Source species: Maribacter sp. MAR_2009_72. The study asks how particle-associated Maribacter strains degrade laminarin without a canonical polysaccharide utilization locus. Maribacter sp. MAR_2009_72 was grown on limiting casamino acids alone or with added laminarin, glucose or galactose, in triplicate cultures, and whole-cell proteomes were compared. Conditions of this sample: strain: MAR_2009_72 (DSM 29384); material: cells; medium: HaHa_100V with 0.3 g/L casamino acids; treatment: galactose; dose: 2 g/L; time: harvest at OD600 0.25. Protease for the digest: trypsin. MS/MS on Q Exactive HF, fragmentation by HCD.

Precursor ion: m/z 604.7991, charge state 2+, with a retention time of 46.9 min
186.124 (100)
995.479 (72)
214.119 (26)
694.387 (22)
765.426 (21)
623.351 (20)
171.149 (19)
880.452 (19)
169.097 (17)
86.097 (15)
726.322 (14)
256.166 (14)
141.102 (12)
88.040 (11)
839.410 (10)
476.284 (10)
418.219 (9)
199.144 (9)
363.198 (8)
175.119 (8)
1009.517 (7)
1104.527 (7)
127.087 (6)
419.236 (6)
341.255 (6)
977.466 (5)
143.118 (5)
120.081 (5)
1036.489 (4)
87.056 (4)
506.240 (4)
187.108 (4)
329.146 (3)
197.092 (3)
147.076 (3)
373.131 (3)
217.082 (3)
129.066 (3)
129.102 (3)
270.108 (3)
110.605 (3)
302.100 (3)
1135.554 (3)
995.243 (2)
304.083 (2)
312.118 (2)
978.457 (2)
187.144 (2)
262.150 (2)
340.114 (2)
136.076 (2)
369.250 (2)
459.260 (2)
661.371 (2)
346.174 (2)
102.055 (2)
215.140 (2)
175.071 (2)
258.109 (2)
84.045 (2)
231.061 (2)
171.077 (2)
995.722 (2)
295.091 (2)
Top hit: NVDDAAFLTSR
Chance of being right: 99%
Modified residues: none; Chemical formula: C51H81N15O19; Error: +0.3 ppm; Backbone bonds with an ion: 9 of 10; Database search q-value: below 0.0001; Order not fixed by the main ion series: N1-V2
Explained peaks:
mz,ion
175.119,y1
262.150,y2
363.198,y3
476.284,y4
623.351,y5
694.387,y6
765.426,y7
880.452,y8
995.479,y9
214.119,b2
329.146,b3
346.174,y3-NH3
459.260,y4-NH3
977.466,y9-H2O
978.457,y9-NH3
197.092,b2-NH3
312.118,b3-NH3
87.056,a1
186.124,a2
187.144,internal-LT-CO
215.140,internal-LT
231.061,internal-DD
258.109,internal-DAA
302.100,internal-DDA
86.097,immonium L/I
88.040,immonium D
120.081,immonium F